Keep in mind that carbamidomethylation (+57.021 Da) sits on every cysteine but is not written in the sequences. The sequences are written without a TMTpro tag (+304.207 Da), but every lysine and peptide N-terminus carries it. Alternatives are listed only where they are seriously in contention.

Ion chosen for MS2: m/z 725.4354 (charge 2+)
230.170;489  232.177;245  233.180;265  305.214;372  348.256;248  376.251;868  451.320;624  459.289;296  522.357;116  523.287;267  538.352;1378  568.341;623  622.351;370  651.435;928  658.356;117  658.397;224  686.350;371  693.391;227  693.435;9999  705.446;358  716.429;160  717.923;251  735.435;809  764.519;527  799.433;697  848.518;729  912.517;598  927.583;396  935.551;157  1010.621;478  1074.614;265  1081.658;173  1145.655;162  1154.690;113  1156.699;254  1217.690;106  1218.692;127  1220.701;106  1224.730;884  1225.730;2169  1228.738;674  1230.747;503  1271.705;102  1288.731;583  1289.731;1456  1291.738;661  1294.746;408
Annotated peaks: 451.32 y1 +K; 538.35 y2 +S; 651.44 y3 +I; 764.52 y4 +L; 927.58 y5 +Y; 1074.61 y6 +M(ox); 376.25 b1 +A; 523.29 b2 +M(ox); 686.35 b3 +Y; 799.43 b4 +L; 912.52 b5 +I; 1010.62 y6-CH4SO; 459.29 b2-CH4SO; 622.35 b3-CH4SO; 735.44 b4-CH4SO; 848.52 b5-CH4SO; 935.55 b6-CH4SO; 348.26 a1; 658.36 a3; 693.44 precursor-CH4SO 2+; 716.43 precursor-H2O 2+; 305.21 intact tag
Leading candidate: AM(ox)YLISK
Confidence: 0.99
Next best: nothing close
Modifications: oxidation on M2
Formula: C54[13C]14H114N10[15N]4O17S
Calculated mass: 1448.8558 Da
Explained intensity: 65%
Species: Mus musculus
Observed mass: 1448.856 Da
Specificity: one end was not made by the enzyme
Order taken from the database: none

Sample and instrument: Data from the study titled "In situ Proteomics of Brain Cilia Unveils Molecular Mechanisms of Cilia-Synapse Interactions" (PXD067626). Sample from Mus musculus. Digested with trypsin. Fragmentation was done with HCD.